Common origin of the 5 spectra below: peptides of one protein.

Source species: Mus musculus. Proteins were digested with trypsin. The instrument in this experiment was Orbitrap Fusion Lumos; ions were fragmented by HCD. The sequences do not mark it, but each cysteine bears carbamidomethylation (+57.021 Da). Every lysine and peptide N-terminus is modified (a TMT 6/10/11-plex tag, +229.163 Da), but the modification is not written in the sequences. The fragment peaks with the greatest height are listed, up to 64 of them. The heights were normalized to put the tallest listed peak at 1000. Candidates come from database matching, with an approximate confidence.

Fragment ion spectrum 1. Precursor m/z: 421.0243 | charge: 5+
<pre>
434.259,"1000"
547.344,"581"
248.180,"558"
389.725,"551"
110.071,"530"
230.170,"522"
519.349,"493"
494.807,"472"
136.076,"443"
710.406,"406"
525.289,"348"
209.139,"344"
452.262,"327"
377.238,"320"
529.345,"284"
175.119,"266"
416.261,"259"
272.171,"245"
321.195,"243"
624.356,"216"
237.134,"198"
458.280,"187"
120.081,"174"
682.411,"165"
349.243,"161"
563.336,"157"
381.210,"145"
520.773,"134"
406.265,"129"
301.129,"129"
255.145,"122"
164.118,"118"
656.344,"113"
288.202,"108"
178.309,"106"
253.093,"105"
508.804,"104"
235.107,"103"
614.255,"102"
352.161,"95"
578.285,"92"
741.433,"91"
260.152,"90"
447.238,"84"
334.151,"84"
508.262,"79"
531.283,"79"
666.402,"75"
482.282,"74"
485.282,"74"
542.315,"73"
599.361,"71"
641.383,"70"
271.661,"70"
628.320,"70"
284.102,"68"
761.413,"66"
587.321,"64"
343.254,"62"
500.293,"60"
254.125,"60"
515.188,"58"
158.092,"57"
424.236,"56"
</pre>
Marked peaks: immonium H = 110.07; immonium F = 120.08; immonium Y = 136.08; y1-NH3 = 158.09; y1 = 175.12; internal HV-CO = 209.14; intact tag = 230.17; internal HV = 237.13; internal DH = 253.09; y2-NH3 = 255.15; y6(3+) = 260.15; y4(2+) = 271.66; y2 = 272.17; internal YH = 301.13; y5(2+) = 321.20; a1 = 349.24; internal HVD = 352.16; b1 = 377.24; y6-NH3(2+) = 381.21; y6(2+) = 389.73; a2 = 406.27; b5(2+) = 424.24; b2 = 434.26; y7(2+) = 447.24; internal DFDH = 515.19; a3 = 519.35; y8(2+) = 520.77; y4-NH3 = 525.29; b7(2+) = 531.28; y4 = 542.32; b3 = 547.34; y9(2+) = 578.29; y5-NH3 = 624.36; y5 = 641.38; a4 = 682.41; b4 = 710.41; y6-NH3 = 761.41
Peptide: FGLYHVDFDHVNRPR - 0.99

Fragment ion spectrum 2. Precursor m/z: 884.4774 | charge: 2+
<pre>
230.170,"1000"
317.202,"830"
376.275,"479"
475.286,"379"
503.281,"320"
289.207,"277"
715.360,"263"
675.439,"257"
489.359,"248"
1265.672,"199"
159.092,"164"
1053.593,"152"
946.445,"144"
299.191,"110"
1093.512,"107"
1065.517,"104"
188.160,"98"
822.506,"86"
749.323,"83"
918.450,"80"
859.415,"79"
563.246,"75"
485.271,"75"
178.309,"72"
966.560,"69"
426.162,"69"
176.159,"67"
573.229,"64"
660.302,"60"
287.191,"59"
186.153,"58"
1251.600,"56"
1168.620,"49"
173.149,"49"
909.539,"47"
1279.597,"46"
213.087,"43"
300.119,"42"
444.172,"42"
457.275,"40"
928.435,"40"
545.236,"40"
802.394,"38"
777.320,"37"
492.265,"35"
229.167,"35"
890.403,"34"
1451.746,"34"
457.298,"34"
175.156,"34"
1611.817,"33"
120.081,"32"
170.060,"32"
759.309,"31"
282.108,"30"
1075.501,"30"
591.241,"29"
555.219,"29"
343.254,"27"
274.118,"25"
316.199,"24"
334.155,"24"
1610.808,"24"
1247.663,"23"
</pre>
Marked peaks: immonium F = 120.08; immonium W = 159.09; internal PD = 213.09; intact tag = 230.17; internal PDS-H2O = 282.11; a1 = 289.21; internal PDS = 300.12; b1 = 317.20; internal FW = 334.16; y1 = 376.28; internal PDSGS = 444.17; a2 = 475.29; b2-H2O = 485.27; y2 = 489.36; b2 = 503.28; internal PDSGSF = 591.24; y3 = 675.44; b4 = 715.36; b5 = 802.39; y4 = 822.51; b6 = 859.42; y5 = 909.54; a7 = 918.45; b7-H2O = 928.44; b7 = 946.45; y6 = 966.56; y7 = 1053.59; a8 = 1065.52; b8-H2O = 1075.50; b8 = 1093.51; y8 = 1168.62; y9-H2O = 1247.66; a9 = 1251.60; y9 = 1265.67; b9 = 1279.60; y10 = 1451.75
Peptide: SWPDSGSFWLK - 0.99

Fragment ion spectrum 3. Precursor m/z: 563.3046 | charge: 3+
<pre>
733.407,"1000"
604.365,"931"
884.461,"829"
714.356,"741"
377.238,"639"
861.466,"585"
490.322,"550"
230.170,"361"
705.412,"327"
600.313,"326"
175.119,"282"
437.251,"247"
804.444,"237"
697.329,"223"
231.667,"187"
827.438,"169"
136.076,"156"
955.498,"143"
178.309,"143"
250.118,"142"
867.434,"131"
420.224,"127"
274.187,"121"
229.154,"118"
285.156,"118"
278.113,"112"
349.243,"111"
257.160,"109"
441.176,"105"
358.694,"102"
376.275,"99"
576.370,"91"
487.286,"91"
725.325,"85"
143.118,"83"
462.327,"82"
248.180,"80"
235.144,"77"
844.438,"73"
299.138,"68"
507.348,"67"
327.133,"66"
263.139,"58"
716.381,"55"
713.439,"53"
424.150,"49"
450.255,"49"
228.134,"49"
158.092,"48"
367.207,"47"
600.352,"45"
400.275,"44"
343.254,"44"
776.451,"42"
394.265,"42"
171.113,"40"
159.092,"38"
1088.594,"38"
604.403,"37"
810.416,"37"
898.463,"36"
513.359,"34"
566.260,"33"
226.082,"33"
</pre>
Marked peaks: immonium Y = 136.08; internal GL-CO = 143.12; y1-NH3 = 158.09; internal GL = 171.11; y1 = 175.12; internal IN = 228.13; intact tag = 230.17; internal YV-CO = 235.14; internal NY-CO = 250.12; y2-NH3 = 257.16; internal YV = 263.14; y2 = 274.19; internal NY = 278.11; internal GLN = 285.16; internal YY-CO = 299.14; internal YY = 327.13; a1 = 349.24; b1 = 377.24; y3-NH3 = 420.22; y3 = 437.25; internal NYY = 441.18; a2 = 462.33; b2 = 490.32; a3 = 576.37; y4 = 600.31; b3 = 604.37; y5-NH3 = 697.33; a4 = 705.41; y5 = 714.36; b4-NH3 = 716.38; b4 = 733.41; a5 = 776.45; b5 = 804.44; y6-NH3 = 810.42; y6 = 827.44; b6-NH3 = 844.44; b6 = 861.47; y7-NH3 = 867.43; y7 = 884.46; y8 = 955.50; b8 = 1088.59
Peptide: FINEAGLNYYVR - 0.99

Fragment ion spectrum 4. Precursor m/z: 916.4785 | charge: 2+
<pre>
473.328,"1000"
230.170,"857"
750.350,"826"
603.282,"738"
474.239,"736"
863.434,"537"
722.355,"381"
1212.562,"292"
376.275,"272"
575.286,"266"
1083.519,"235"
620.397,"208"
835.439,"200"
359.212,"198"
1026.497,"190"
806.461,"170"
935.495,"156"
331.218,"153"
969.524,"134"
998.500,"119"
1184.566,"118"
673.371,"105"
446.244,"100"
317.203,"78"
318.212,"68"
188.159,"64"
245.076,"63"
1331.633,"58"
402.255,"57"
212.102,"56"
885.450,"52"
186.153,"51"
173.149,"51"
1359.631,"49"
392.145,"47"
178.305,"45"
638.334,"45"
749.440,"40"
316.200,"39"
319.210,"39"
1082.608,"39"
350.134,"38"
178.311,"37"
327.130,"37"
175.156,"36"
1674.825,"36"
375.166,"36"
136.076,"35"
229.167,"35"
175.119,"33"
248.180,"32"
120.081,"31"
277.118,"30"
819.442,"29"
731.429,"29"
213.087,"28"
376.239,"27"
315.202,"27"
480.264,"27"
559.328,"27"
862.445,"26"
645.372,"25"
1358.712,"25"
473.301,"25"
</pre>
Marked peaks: immonium F = 120.08; immonium Y = 136.08; intact tag = 230.17; internal DE = 245.08; internal EF = 277.12; a1 = 331.22; internal YGE = 350.13; b1 = 359.21; y1 = 376.28; internal DEF = 392.15; a2 = 446.24; y2 = 473.33; b2 = 474.24; a3 = 575.29; b3 = 603.28; y3 = 620.40; a4 = 722.36; y4-H2O = 731.43; y4 = 749.44; b4 = 750.35; y5 = 806.46; a5 = 835.44; b5 = 863.43; y6 = 969.52; a6 = 998.50; b6 = 1026.50; y7 = 1082.61; b7 = 1083.52; a8 = 1184.57; b8 = 1212.56; a9 = 1331.63; y9 = 1358.71; b9 = 1359.63
Peptide: EDEFLYGEFPK - 0.99
Another precursor seems to contribute: TDLNPDNLQGGDDLDPNYVLSSR [z=3] - y1 = 175.12; b3 = 559.33; b4 = 673.37; b6 = 885.45; y8 = 935.50

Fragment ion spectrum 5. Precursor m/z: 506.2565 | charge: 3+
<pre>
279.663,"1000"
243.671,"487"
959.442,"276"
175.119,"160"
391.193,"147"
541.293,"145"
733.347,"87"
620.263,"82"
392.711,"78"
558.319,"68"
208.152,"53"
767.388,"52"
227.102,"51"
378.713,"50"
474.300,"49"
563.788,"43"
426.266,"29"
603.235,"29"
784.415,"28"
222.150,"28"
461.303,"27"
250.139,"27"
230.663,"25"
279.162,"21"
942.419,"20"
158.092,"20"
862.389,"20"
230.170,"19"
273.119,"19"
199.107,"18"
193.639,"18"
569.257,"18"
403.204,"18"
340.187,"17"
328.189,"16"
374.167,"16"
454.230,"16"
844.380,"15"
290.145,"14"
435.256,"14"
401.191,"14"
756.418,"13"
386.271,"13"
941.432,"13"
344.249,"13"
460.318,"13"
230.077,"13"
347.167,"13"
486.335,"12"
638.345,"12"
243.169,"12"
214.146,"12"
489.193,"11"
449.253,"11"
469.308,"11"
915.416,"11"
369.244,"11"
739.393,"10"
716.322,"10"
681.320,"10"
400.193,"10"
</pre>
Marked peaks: y1-NH3 = 158.09; y1 = 175.12; b1(2+) = 193.64; internal PE-CO = 199.11; b2(2+) = 222.15; internal PE = 227.10; internal ND = 230.08; intact tag = 230.17; y2-NH3 = 273.12; b3(2+) = 279.66; y2 = 290.15; b4(2+) = 328.19; internal PEL = 340.19; y3-NH3 = 374.17; b1 = 386.27; y3 = 391.19; b5(2+) = 392.71; b2-NH3 = 426.27; b6(2+) = 449.25; internal PELN = 454.23; y4-NH3 = 489.19; b3-NH3 = 541.29; b3 = 558.32; b8(2+) = 563.79; internal PELND = 569.26; y5-NH3 = 603.24; y5 = 620.26; b4-NH3 = 638.35; y6-NH3 = 716.32; y6 = 733.35; a5 = 756.42; b5-NH3 = 767.39; b5 = 784.42; y7-H2O = 844.38; y7 = 862.39; y8-H2O = 941.43; y8-NH3 = 942.42; y8 = 959.44
Peptide: RGDPELNDTDR - 0.99

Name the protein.
Lactase/phlorizin hydrolase (Lct, F8VPT3).